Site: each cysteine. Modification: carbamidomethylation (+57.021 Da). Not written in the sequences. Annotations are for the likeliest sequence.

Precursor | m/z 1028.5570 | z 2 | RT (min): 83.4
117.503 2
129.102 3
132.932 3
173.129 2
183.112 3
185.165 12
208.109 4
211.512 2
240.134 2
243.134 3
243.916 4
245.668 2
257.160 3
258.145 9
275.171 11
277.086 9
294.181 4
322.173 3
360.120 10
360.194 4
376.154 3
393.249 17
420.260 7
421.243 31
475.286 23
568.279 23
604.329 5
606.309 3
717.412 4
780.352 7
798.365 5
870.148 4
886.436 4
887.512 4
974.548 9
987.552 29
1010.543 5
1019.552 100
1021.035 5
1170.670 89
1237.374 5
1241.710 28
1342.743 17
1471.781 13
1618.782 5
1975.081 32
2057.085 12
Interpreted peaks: 275.171 is y2 +QK; 475.286 is y4 +SL; 604.329 is y5 +E; 717.412 is y6 +L; 887.512 is y8 +GL; 974.548 is y9 +S; 1170.670 is y11 +PV; 1241.710 is y12 +A; 1342.743 is y13 +T; 1471.781 is y14 +E; 886.436 is b8; 129.102 is y1-H2O; 257.160 is y2-H2O; 258.145 is y2-NH3; 208.109 is b2-H2O; 322.173 is b3-NH3; 420.260 is b4-H2O; 421.243 is b4-NH3; 568.279 is b5-NH3; 798.365 is b7-NH3; 1019.552 is p-H2O^2+; 243.134 is LE internal; 277.086 is M[+15.9949]E internal; 360.194 is LVM[+15.9949] internal; 376.154 is VM[+15.9949]E internal
Top hit: QPLVM[+15.9949]ETAPVSGLLESLQK [almost certain, 99%]
Calculated monoisotopic mass: 2055.0922 Da
Error: +3.5 ppm
Share of listed intensity explained: 70%

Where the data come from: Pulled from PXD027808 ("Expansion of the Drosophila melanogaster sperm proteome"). The sample comes from Drosophila melanogaster. Experimental condition: strain: w1118; material: sperm from seminal vesicles; time: 7 days old; medium: cornmeal medium. The digest was prepared with trypsin. Source instrument: Q Exactive.